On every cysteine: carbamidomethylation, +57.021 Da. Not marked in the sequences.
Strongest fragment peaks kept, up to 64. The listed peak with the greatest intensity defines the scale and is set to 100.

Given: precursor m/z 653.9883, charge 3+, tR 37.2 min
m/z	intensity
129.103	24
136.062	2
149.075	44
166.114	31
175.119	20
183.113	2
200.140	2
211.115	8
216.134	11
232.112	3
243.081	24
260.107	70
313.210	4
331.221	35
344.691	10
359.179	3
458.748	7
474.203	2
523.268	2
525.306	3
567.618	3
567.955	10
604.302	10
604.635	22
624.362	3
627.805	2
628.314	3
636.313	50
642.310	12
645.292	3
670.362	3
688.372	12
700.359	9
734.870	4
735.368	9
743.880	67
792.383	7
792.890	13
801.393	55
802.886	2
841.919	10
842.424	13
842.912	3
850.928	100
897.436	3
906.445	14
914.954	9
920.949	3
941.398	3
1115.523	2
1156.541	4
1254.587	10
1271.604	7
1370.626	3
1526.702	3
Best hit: MQVDSKPEELDEIDRR
P(correct): 0.99
Backbone bonds with an ion: 11 of 15 | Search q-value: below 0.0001 | Source protein: Chaperone protein ClpB (clpB, Q57B27) | Location: 404-419 | Observed mass: 1958.943 Da | Residues the ladder does not order: P7-E8, L10-D11, E12-D14
Labelled peaks: 166.114 = y2²⁺, 175.119 = y1, 216.134 = internal SK, 232.112 = a2, 243.081 = b2-NH3, 260.107 = b2, 313.210 = y2-H2O, 331.221 = y2, 344.691 = y5²⁺, 359.179 = b3, 458.748 = y7²⁺, 474.203 = b4, 523.268 = y8²⁺, 567.618 = y14³⁺, 627.805 = y10-NH3²⁺, 636.313 = y10²⁺, 670.362 = y5-H2O, 688.372 = y5, 700.359 = y11²⁺, 734.870 = y12-H2O²⁺, 735.368 = y12-NH3²⁺, 743.880 = y12²⁺, 792.383 = y13-H2O²⁺, 801.393 = y13²⁺, 841.919 = y14-H2O²⁺, 842.424 = y14-H2O²⁺+i, 850.928 = y14²⁺, 906.445 = y15-NH3²⁺, 914.954 = y15²⁺

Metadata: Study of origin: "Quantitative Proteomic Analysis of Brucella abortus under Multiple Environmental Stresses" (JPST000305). The sample was prepared from Brucella abortus. Experimental condition: strain: 104-M; material: cells. Digest: trypsin. Spectra from Q Exactive.